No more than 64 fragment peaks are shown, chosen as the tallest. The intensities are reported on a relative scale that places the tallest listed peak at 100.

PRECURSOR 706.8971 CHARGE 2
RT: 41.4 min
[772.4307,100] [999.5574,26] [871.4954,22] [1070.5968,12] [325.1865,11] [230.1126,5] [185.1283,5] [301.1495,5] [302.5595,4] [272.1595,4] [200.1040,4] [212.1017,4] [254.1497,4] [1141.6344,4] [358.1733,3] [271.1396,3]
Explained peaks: 185.1283 b2, 200.1040 int(AQ), 212.1017 int(TQ-H2O), 230.1126 int(TQ), 254.1497 b3-H2O, 271.1396 int(AAQ), 272.1595 b3, 301.1495 int(ATQ), 325.1865 b4-H2O, 358.1733 int(SAAQ), 772.4307 y7, 871.4954 y8, 999.5574 y9, 1070.5968 y10, 1141.6344 y11
Call: LASAAQVPATQVTR (high, 90%)
Modified residues: none | Theoretical neutral mass: 1411.7783 Da | Precursor error: +0.9 ppm | Intensity explained: 98% | Bonds covered: 6 of 13 | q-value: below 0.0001 | Source protein: Histidinol dehydrogenase (hisD, A0AAJ5VDN9) | Observed mass: 1411.780 Da | Residues whose order the peaks leave open: L1-A2, P8-R14

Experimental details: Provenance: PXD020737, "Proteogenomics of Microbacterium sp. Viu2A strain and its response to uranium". Taxonomy: Microbacterium sp. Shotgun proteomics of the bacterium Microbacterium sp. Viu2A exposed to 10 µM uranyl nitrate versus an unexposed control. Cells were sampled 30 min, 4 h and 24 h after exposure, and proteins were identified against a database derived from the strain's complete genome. enzyme=trypsin. Instrument used: Q Exactive HF.